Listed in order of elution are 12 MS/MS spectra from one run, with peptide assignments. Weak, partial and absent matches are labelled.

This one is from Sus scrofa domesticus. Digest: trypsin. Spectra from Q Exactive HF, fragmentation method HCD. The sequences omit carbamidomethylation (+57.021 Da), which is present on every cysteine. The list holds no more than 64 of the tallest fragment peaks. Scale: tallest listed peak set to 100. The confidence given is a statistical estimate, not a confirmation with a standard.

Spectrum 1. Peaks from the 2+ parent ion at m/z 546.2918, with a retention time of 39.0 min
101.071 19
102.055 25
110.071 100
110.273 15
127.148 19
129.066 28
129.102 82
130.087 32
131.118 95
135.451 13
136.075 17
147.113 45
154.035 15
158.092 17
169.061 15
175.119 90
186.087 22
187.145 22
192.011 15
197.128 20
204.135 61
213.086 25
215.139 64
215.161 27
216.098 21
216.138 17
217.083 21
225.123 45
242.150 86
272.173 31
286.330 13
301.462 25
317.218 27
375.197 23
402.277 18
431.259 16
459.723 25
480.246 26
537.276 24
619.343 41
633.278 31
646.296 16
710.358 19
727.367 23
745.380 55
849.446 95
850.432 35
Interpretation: LQTESTNIGK selected as M+1, 99%
Annotation:
101.071 immonium Q
102.055 immonium E
129.102 y1-H2O
130.087 y1-NH3
147.113 y1
204.135 y2
225.123 b2-NH3
242.150 b2
317.218 y3
431.259 y4
480.246 y9-H2O++
537.276 precursor-NH3++
619.343 y6

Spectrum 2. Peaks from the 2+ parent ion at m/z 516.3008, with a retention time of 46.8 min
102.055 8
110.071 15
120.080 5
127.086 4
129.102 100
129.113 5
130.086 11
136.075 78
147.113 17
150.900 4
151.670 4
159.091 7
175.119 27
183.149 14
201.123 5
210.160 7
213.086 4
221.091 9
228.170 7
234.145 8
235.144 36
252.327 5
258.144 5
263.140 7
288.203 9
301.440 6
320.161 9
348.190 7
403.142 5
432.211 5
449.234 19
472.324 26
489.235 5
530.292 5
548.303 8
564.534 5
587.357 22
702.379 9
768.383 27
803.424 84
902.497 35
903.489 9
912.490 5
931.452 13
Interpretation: KVTDDALIR selected as M+1, 99%
Annotation:
129.113 immonium R
175.119 y1
210.160 b2-H2O
228.170 b2
288.203 y2
472.324 y4
587.357 y5
702.379 y6
803.424 y7
902.497 y8

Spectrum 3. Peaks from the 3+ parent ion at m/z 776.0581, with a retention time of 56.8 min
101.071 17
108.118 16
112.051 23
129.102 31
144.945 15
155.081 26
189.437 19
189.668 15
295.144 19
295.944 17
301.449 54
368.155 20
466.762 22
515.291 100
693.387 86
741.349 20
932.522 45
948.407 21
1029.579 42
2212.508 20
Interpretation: GGTQQQQQQPGASPPAAPPAPSPK selected as M+1, 60%
Annotation:
101.071 immonium Q
129.102 y1-H2O
155.081 PG internal
466.762 y10++
515.291 y11++
693.387 y7
932.522 y10
1029.579 y11

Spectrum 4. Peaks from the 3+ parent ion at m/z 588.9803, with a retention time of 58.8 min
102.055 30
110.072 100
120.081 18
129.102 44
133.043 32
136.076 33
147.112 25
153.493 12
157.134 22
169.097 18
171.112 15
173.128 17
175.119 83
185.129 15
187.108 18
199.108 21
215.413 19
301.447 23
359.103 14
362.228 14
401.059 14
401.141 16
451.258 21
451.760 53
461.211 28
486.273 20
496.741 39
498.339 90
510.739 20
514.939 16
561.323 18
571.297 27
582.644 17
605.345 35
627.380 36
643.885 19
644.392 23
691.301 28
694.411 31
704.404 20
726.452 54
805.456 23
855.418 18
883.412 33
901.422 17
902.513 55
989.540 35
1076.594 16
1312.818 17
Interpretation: ESCTVRPAHVEPLLR selected as M+1, 99%
Annotation:
102.055 a1
110.072 immonium H
133.043 immonium C(cam)
175.119 y1
359.103 b3-H2O
498.339 y4
510.739 b9-H2O++
582.644 precursor-H2O+++
627.380 y5
643.885 y11++
644.392 y11++ iso1
694.411 y12++
726.452 y6
883.412 b8-H2O
901.422 b8

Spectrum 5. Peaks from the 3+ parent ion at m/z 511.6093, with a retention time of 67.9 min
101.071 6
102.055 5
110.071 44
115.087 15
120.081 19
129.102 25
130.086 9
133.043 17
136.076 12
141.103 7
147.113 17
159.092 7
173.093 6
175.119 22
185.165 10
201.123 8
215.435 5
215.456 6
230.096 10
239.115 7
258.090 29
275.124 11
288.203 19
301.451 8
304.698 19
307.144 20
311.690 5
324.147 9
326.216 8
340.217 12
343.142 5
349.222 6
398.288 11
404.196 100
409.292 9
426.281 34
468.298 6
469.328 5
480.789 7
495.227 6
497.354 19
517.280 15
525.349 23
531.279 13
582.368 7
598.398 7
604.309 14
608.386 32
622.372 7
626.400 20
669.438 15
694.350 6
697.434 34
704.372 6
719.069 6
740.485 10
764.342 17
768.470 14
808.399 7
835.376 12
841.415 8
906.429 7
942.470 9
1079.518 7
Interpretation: RVGLVTAACSLPCK selected as M+1, 99%
Annotation:
120.081 b2-NH3++
129.102 y1-H2O
130.086 y1-NH3
133.043 immonium C(cam)
147.113 y1
173.093 TA internal
201.123 VT internal
230.096 PC-CO internal
258.090 PC internal
304.698 b6-H2O++
307.144 y2
340.217 b7-H2O++
349.222 b7++
398.288 a4
404.196 y3
426.281 b4
495.227 y9-H2O++
497.354 a5
517.280 y4
525.349 b5
604.309 y5
608.386 b6-H2O
626.400 b6
669.438 a7
697.434 b7
764.342 y6
768.470 b8
835.376 y7

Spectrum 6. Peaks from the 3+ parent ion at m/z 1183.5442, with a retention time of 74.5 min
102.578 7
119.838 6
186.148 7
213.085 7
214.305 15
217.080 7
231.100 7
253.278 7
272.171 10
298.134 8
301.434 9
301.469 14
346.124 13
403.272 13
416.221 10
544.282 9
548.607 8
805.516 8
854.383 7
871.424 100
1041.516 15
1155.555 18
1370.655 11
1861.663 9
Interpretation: VSEETESQQQWDTSKGEQVSQNGLPTEQGSPR selected as M+2, 50%
Annotation:
217.080 SE internal
272.171 y2
298.134 b3-H2O
346.124 SEE internal
416.221 y4
544.282 y5
854.383 y8-NH3
871.424 y8
1041.516 y10
1155.555 y11
1370.655 y13

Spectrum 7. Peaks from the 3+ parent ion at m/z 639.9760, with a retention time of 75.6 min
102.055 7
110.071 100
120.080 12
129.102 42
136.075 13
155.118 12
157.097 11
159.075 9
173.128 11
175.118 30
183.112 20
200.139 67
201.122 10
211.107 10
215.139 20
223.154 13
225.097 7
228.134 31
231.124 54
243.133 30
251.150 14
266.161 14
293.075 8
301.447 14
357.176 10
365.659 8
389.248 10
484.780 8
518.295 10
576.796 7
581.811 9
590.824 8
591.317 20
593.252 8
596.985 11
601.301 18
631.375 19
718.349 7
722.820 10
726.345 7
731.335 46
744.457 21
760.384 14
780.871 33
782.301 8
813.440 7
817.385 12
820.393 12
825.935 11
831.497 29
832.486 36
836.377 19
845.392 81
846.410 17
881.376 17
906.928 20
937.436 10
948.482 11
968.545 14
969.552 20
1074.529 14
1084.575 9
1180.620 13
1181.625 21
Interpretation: NLEVPRDFESEGSQGPR selected as M+1, 90%
Annotation:
102.055 immonium E
120.080 immonium F
175.118 y1
200.139 a2
211.107 b2-NH3
228.134 b2
357.176 b3
601.301 y6
722.820 y13-NH3++
731.335 y13++
780.871 y14++
817.385 y8
845.392 y15++

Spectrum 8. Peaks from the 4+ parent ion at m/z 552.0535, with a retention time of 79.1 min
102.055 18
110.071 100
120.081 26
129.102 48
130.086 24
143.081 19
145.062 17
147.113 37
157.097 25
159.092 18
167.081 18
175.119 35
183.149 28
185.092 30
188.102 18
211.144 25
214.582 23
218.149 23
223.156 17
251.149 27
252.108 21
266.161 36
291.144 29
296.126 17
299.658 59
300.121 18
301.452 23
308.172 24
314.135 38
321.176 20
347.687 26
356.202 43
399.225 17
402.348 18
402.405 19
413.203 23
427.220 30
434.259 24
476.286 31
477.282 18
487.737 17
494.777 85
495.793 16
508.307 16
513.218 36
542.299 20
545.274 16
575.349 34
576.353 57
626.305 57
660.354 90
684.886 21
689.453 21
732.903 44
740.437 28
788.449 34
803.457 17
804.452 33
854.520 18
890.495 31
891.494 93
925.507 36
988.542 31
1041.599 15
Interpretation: FNHNLLPSEIIHKPELSSK selected as M+2, 99%
Annotation:
102.055 immonium E
110.071 immonium H
120.081 immonium F
129.102 y1-H2O
130.086 y1-NH3
147.113 y1
314.135 PSE internal
321.176 y3
427.220 LPSE internal
434.259 y4
513.218 b4
626.305 b5
660.354 y6
732.903 y13++
788.449 y7
925.507 y8

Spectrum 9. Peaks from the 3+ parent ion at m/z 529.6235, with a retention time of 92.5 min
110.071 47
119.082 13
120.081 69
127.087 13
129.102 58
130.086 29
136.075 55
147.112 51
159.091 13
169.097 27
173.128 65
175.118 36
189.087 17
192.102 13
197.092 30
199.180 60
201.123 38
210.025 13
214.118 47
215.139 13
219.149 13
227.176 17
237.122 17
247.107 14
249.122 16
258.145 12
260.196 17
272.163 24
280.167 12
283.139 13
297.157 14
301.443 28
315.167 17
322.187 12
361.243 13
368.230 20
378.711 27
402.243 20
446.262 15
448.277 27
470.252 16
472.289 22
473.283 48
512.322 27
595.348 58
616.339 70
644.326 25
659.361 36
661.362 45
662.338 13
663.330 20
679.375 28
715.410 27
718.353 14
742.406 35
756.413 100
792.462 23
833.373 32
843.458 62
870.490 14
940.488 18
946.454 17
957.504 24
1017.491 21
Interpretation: LISLAAALDENRDGK selected as M+1, 90%
Annotation:
129.102 y1-H2O
130.086 y1-NH3
147.112 y1
199.180 a2
227.176 b2
718.353 y6
833.373 y7
946.454 y8
1017.491 y9

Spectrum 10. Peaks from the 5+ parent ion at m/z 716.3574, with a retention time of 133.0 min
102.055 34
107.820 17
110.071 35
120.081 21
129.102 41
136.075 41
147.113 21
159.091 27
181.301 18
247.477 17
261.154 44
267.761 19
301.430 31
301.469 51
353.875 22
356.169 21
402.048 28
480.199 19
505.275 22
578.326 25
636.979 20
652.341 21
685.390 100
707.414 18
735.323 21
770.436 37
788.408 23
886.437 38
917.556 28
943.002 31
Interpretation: FAHTNVESLVDKYDDDGEGITLFRPLHLMNK selected as M+3, 35%; else FAHTN(+0.98)VESLVDKYDDDGEGITLFRPLHLMNK selected as M+2, 25%
Annotation, taking the likeliest candidate:
102.055 immonium E
110.071 immonium H
120.081 immonium F
129.102 y1-H2O
136.075 immonium Y
147.113 y1
261.154 y2
356.169 b3
505.275 y4
578.326 y9++
685.390 y11++
770.436 y13++

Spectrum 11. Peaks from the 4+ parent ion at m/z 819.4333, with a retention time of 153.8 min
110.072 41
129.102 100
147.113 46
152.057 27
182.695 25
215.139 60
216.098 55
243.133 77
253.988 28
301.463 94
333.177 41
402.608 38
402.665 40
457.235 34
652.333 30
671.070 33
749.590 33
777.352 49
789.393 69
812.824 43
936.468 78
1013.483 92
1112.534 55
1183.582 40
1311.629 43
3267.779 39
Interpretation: LELKPPVTVGEELSQQ(+0.98)LVQAVHVTDIDGEK selected as M+2, 20%; else LELKPPVTVGEELSQ(+0.98)QLVQAVHVTDIDGEK selected as M+2, 20%; else LELKPPVTVGEELSQQLVQAVHVTDIDGEK selected as M+3, 20%
Annotation, taking the likeliest candidate:
110.072 immonium H
129.102 y1-H2O
147.113 y1
215.139 a2
243.133 b2
333.177 y3
777.352 y7
1013.483 y9
1112.534 y10
1183.582 y11
1311.629 y12

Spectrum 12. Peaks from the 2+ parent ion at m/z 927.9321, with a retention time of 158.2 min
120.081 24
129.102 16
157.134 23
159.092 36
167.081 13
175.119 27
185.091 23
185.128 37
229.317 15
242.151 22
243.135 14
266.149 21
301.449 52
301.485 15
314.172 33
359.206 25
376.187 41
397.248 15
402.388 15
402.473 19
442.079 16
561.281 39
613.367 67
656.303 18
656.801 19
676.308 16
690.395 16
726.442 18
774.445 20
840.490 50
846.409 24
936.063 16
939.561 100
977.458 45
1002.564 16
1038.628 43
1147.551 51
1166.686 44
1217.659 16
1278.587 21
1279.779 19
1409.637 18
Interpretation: ALEMMMGLMAVDMAPSR selected as M+1, 99%
Annotation:
157.134 a2
175.119 y1
185.128 b2
314.172 b3
359.206 y3
561.281 y5
676.308 y6
846.409 y8
977.458 y9
1147.551 y11
1278.587 y12
1409.637 y13